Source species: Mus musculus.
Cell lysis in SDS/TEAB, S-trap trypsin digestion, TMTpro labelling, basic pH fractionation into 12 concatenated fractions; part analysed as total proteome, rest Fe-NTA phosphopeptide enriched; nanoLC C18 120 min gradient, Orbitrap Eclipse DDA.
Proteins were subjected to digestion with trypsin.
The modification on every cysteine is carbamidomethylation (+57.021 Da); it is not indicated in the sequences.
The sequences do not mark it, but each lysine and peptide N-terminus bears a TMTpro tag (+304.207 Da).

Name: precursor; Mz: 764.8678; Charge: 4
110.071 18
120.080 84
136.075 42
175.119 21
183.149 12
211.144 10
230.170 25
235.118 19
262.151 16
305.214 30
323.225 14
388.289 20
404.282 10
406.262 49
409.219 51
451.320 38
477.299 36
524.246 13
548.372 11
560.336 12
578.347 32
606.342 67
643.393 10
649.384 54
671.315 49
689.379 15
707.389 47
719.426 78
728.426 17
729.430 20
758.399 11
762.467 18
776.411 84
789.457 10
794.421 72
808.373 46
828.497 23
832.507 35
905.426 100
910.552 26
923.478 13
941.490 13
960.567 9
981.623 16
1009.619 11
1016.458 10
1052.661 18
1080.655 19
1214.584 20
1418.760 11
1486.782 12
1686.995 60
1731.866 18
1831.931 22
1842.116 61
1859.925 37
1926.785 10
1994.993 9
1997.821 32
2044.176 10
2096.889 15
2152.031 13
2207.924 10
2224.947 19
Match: not identified
Measured neutral mass: 3055.442 Da